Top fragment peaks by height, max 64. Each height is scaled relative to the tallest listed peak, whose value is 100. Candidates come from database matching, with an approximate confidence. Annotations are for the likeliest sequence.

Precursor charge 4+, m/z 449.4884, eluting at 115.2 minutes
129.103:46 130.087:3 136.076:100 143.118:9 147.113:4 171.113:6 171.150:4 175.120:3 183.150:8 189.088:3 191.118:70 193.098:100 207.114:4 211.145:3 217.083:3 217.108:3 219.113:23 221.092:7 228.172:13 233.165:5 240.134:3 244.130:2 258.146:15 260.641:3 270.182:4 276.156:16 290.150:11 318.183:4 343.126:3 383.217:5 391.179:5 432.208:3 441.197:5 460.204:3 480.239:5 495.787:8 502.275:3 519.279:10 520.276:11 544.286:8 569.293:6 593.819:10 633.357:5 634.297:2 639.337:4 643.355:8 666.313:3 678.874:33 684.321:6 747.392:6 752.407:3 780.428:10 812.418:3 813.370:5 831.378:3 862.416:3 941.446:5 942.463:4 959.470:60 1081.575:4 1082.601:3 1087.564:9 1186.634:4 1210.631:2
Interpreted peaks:
147.113  y1
276.156  y2
391.179  y3
519.279  y4
747.392  y6
862.416  y7
959.470  y8
480.239  y8^2+
1087.564  y9
544.286  y9^2+
1186.634  y10
593.819  y10^2+
643.355  y11^2+
678.874  y12^2+
752.407  y13^2+
221.092  b2
129.103  y1-H2O
130.087  y1-NH3
258.146  y2-H2O
193.098  a2
143.118  internal AV-CO
171.113  internal AV
191.118  internal AF-CO
219.113  internal AF
228.172  internal VK
244.130  internal DK
270.182  internal AVV
290.150  internal AFA
318.183  internal FAV
441.197  internal PDLD
569.293  internal PDLDK
684.321  internal PDLDKD
136.076  imm(Y)
Likeliest peptide: GYAFAVVKPDLDKDEK
Estimated confidence: 0.99
Also possible: -
Modifications: none
Theoretical neutral mass: 1793.9200 Da
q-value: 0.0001
From protein: Outer membrane protein assembly factor BamA (bamA, O25369)
Position in protein: 363-378
Further peaks fit a co-eluting peptide: SESGVINDPIFIHAHR (4+, m/z 448.73): y1 175.120, b2 217.083, y3 383.217, b5 460.204, y4 520.276, y5 633.357, y6 780.428

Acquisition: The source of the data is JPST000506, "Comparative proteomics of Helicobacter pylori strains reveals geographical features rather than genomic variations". Recorded for this sample: organism: Helicobacter pylori. The peptides come from proteins digested with trypsin.